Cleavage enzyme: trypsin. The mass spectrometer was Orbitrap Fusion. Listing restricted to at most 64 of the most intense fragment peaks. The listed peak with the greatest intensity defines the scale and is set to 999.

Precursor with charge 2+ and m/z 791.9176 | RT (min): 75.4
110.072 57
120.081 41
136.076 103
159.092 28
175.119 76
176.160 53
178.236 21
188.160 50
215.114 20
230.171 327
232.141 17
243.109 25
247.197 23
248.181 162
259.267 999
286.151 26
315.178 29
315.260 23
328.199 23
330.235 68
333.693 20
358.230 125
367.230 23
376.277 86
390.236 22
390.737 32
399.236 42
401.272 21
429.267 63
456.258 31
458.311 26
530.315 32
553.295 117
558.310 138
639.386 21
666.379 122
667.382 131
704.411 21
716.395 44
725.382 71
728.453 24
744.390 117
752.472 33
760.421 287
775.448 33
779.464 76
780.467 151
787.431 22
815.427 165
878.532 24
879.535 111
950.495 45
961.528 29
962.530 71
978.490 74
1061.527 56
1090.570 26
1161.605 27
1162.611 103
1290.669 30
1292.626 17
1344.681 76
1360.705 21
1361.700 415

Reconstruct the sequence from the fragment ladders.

Precursor record: m/z 791.9176 | charge 2+ | neutral mass 1581.821 Da.

Stepping through the y ions from the C-terminus, beginning from water plus a proton (19.018):
y1 175.119: +156.101 = R
y2 232.141: +57.022 = G
y4 458.311: +226.170 = possibly L/I + L/I
Remaining mass between the last y ion and MH+: 1124.52 = a gap, left open

b ladder from the N-terminus, baseline proton = 1.007:
b1 358.230: +357.223 = Q with the terminal +229.16
b2 429.267: +71.037 = A
b3 558.310: +129.043 = E
b4 744.390: +186.080 = W
b5 815.427: +71.037 = A
b6 978.490: +163.063 = Y

Joining the ladders at b 978.490 and y 458.311: 147.03 = M(+15.99)

What the steps support is [TMT6plex]-QAEWAYM[Oxidation]<226.170>GR; they leave the rest open.

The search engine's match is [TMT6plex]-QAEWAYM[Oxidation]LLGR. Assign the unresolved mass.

- LL: calculated 226.168, observed 226.170
The whole peptide comes to 1581.818 Da, against 1581.821 measured.

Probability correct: 0.99
Fragment annotation: 175.119 = y1, 232.141 = y2, 458.311 = y4, 358.230 = b1, 429.267 = b2, 558.310 = b3, 744.390 = b4, 815.427 = b5, 978.490 = b6, 215.114 = y2-NH3, 328.199 = y3-NH3, 704.411 = y6-CH4SO, 775.448 = y7-CH4SO, 961.528 = y8-CH4SO, 1090.570 = y9-CH4SO, 1161.605 = y10-CH4SO, 1061.527 = b7-CH4SO, 330.235 = a1, 401.272 = a2, 530.315 = a3, 716.395 = a4, 787.431 = a5, 950.495 = a6, 136.076 = imm. Y, 159.092 = imm. W, 230.171 = intact tag